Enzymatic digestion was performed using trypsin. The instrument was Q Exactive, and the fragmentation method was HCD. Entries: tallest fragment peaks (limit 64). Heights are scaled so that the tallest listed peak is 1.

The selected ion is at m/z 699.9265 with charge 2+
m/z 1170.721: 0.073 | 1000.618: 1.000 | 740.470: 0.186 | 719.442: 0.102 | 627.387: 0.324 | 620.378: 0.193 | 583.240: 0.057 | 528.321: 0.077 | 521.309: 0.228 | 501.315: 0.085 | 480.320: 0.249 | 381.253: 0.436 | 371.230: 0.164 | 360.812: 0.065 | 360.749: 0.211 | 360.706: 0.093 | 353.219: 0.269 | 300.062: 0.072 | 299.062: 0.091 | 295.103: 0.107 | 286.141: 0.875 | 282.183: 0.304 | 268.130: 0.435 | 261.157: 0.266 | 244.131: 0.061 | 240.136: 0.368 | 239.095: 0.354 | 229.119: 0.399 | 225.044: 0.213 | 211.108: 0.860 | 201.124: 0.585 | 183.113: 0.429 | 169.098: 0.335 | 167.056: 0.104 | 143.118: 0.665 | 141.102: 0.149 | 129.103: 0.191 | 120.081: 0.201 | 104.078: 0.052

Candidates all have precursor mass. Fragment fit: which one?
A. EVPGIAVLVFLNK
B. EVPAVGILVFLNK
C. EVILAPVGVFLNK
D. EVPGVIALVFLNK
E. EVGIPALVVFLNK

Answer E: EVGIPALVVFLNK. The counts of b and y ions that match are 5 for A, 5 for B, 5 for C, 5 for D and 8 for E.

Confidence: 99%
Annotated peaks:
| m/z | ion |
|---|---|
| 261.157 | y2 |
| 521.309 | y4 |
| 620.378 | y5 |
| 719.442 | y6 |
| 1000.618 | y9 |
| 1170.721 | y11 |
| 229.119 | b2 |
| 286.141 | b3 |
| 129.103 | y1-18 |
| 244.131 | y2-17 |
| 211.108 | b2-18 |
| 268.130 | b3-18 |
| 201.124 | a2 |
| 141.102 | int. PA-28 |
| 169.098 | int. PA |
| 282.183 | int. IPA |
| 381.253 | int. PALV |
| 480.320 | int. PALVV |
| 627.387 | int. PALVVF |
| 120.081 | F immonium |